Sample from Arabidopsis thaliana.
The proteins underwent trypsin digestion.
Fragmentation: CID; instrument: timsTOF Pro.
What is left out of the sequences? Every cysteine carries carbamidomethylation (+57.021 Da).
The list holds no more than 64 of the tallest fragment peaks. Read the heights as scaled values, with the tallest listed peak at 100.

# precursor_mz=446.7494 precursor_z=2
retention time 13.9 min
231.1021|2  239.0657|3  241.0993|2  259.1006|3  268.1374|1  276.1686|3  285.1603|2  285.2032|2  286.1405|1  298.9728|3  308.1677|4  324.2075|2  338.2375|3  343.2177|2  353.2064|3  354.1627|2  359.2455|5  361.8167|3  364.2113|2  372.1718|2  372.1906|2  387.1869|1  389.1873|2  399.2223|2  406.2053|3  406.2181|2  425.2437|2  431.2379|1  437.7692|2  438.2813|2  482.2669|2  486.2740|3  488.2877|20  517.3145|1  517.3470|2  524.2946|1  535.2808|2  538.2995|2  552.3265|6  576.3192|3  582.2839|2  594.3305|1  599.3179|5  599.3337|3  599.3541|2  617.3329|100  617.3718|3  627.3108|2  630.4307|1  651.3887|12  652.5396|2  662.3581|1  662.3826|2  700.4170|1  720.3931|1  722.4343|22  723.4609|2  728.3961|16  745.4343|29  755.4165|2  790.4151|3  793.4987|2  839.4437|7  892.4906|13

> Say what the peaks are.
359.25 y3 +IAR, 488.29 y4 +E, 617.33 y5 +E, 745.43 y6 +K, 276.17 b2 +FK, 599.32 y5-18, 728.40 y6-17, 364.21 y6-18^2+

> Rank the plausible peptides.
FKEEIAR (confidence 90%)

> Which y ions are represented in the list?
y3, y4, y5 and y6.